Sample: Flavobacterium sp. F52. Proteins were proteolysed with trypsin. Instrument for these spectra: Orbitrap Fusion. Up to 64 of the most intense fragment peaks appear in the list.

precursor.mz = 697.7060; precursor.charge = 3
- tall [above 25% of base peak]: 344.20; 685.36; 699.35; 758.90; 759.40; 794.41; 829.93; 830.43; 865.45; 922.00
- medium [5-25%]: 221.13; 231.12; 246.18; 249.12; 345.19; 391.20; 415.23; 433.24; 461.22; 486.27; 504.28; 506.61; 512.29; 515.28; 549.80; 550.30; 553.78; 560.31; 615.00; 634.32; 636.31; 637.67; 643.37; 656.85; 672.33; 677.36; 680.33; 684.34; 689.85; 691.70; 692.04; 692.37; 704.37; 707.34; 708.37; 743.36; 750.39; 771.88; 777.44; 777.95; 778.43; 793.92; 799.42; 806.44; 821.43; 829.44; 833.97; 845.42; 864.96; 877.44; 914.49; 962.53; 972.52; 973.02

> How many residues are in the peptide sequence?
Residues: 20.

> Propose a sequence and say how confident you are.
FTIAAAFGNVHGVYKPGN[+0.9840]VK
Confidence in the match: high

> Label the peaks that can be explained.
221.13 = a2; 231.12 = b2-18; 246.18 = y2; 249.12 = b2; 344.20 = b3-18; 415.23 = b4-18; 433.24 = b4; 486.27 = b5-18; 504.28 = b5; 515.28 = y5; 550.30 = y10^2; 615.00 = y18^3; 634.32 = b13-18^2; 656.85 = y12^2; 685.36 = y13^2; 691.70 = precursor-18^3; 692.04 = precursor-17^3; 692.37 = precursor-17^3+i; 704.37 = b7-18; 750.39 = y14-17^2; 758.90 = y14^2; 759.40 = y14^2+i; 794.41 = y15^2; 806.44 = y7; 821.43 = y16-17^2; 829.93 = y16^2; 830.43 = y16^2+i; 865.45 = y17^2; 922.00 = y18^2; 962.53 = y9; 972.52 = y19^2; 973.02 = y19^2+i